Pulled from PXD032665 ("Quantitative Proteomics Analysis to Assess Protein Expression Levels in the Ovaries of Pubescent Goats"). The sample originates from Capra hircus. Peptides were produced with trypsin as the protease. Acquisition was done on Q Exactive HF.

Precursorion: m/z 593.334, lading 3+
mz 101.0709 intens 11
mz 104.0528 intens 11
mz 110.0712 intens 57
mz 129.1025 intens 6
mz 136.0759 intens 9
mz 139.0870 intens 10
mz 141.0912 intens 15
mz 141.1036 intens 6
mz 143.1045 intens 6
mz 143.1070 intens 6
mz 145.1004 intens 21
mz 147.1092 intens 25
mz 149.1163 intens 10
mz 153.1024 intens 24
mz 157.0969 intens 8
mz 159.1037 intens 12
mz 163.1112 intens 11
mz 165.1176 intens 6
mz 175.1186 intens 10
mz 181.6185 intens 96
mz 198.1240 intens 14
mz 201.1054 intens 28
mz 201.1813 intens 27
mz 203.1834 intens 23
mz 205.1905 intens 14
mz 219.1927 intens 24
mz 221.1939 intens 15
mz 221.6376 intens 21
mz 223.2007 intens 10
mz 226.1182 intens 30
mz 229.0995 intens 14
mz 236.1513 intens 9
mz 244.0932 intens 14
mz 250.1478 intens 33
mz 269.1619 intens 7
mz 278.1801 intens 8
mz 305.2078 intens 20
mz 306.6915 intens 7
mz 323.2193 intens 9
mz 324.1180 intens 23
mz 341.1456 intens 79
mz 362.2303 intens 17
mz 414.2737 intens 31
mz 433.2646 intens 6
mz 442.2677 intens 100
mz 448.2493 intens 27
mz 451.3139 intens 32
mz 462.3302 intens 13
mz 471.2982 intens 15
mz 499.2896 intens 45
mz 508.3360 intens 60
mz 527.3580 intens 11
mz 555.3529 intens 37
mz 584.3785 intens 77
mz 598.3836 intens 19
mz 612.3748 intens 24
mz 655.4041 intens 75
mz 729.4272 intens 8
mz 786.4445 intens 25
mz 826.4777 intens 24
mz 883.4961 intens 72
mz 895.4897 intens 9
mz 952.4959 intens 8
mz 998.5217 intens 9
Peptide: [+304.2054]-HLPQDPM[+57.0215]FK[+304.2054] [70%] / none of these [30%]
Explained peaks:
* 442.2677 = b1
* 341.1456 = internal PQD
* 883.4961 = y4
* 110.0712 = immonium H
* 555.3529 = b2
* 451.3139 = y1
* 414.2737 = a1
* 448.2493 = b5 2+
* 786.4445 = y3
* 221.6376 = b1 2+
* 598.3836 = y2
* 527.3580 = a2
* 101.0709 = immonium Q
* 104.0528 = immonium M
* 895.4897 = b5
* 998.5217 = y5
* 278.1801 = b2 2+